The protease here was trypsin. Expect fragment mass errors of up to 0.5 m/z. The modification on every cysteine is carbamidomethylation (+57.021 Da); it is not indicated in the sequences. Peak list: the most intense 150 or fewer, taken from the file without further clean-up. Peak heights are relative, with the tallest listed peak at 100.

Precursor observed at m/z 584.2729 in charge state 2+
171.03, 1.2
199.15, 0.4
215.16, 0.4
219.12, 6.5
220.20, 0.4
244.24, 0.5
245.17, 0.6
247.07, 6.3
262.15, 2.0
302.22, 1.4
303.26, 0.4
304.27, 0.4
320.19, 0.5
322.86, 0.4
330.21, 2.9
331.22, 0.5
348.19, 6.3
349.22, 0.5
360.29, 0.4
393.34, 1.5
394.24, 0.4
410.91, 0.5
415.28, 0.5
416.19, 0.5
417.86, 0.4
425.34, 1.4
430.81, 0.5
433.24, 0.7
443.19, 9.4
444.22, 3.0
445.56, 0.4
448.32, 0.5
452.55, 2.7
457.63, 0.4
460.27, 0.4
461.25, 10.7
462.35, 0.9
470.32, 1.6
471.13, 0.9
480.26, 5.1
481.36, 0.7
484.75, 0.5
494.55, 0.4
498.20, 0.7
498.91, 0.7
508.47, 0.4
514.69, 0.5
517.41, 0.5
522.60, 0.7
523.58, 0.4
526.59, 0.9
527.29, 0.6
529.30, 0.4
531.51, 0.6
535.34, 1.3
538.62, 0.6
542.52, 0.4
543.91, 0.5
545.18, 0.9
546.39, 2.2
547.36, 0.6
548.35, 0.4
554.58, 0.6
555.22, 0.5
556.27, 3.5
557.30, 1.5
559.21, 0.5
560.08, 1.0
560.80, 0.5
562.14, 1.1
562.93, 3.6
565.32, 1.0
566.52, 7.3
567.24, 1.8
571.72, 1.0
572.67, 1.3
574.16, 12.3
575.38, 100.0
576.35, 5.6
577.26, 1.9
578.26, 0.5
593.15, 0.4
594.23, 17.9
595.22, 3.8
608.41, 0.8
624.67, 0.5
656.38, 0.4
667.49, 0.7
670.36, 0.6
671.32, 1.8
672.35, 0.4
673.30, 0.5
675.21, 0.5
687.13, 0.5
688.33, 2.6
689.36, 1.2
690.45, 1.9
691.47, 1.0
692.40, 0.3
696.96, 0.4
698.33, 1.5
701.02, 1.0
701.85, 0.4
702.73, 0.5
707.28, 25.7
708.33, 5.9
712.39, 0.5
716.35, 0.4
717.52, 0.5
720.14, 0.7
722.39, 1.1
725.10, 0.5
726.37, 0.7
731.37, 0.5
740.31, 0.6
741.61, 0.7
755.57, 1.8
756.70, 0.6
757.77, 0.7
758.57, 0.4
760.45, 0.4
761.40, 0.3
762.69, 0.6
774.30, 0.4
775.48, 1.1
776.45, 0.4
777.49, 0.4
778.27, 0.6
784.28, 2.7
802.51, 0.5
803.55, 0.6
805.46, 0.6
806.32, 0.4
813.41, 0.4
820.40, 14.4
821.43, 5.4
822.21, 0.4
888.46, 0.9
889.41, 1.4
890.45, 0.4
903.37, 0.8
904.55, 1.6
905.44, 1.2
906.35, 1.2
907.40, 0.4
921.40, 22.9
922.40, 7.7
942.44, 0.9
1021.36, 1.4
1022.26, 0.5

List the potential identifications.
DMTLLNSMDK
Est. probability: 0.99
Next best: none found

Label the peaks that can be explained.
- a(2)+, 219.12
- b(2)+, 247.07
- b(3)-H2O+, 330.21
- b(3)+, 348.19
- b(4)-H2O+, 443.19
- b(4)-H2O+ isotope, 444.22
- b(4)+ or y(8)++, 461.25
- y(4)+, 480.26
- y(4)+ isotope, 481.36
- b(5)-H2O+, 556.27
- b(5)-H2O+ isotope, 557.30
- b(5)+, 574.16
- parent-H2O++, 575.38
- y(5)+, 594.23
- y(5)+ isotope, 595.22
- b(6)+, 688.33
- y(6)+, 707.28
- y(6)+ isotope, 708.33
- y(7)+, 820.40
- y(7)+ isotope, 821.43
- y(8)+, 921.40
- y(8)+ isotope, 922.40

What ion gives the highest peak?
The ion observed at m/z 575.38 is parent-H2O++. It represents the whole peptide after loss of water.

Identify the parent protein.
2-oxoisovalerate dehydrogenase subunit alpha (A0A8W8HNG8), residues 95 to 104; the same sequence is also encoded elsewhere (other genes: 2).

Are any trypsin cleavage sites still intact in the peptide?
Zero.